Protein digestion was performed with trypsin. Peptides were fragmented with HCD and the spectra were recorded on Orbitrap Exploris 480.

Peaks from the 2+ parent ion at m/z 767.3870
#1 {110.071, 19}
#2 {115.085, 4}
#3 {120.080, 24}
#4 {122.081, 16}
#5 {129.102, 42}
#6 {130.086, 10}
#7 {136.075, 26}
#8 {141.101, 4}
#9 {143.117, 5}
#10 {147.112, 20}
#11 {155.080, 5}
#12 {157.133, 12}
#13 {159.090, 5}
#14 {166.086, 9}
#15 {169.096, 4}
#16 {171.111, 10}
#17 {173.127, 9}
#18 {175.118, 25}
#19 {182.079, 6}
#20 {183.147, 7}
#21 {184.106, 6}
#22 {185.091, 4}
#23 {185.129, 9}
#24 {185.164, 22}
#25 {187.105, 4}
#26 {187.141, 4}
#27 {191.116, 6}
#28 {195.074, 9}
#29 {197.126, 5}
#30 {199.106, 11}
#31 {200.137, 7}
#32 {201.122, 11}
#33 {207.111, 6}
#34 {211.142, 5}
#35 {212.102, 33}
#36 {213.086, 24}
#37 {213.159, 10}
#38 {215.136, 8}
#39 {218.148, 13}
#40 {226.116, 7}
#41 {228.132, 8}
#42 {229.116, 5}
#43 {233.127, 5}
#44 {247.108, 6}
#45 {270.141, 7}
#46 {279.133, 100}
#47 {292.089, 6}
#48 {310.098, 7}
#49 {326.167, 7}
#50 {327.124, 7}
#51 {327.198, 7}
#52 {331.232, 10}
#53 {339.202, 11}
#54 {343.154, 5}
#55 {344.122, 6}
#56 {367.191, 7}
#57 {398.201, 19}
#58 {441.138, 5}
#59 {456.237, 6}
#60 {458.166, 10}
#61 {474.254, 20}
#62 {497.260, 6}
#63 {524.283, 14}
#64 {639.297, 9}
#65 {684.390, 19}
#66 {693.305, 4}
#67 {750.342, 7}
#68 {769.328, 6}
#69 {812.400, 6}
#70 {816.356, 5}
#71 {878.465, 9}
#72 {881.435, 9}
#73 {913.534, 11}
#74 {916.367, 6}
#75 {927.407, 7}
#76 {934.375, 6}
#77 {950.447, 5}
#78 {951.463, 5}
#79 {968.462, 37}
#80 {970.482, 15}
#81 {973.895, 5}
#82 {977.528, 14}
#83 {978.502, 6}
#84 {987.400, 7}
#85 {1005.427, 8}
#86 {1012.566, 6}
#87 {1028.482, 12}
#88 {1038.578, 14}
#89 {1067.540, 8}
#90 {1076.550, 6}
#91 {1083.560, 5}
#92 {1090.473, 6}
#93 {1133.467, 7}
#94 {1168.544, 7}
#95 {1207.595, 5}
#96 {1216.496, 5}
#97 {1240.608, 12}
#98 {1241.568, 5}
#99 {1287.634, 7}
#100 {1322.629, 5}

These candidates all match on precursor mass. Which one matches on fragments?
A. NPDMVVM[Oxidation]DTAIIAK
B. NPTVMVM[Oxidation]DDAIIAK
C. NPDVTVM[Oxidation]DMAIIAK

A, sequence NPDMVVM[Oxidation]DTAIIAK.

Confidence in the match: very high
Marked peaks:
129.102	y1-18
212.102	b2
147.112	y1
977.528	y9
218.148	y2
201.122	y2-17
913.534	y9-64
458.166	b4
130.086	y1-17
331.232	y3
195.074	b2-17
878.465	y8
310.098	b3-17
200.137	y2-18
327.124	b3
184.106	a2
441.138	b4-17
Likely interfering peptide: FASTHTDSSAQTVSLEDYVSR/3 at m/z 767.69, with y1 175.118, y4 524.283, y7 881.435, y8 968.462, b10 1005.427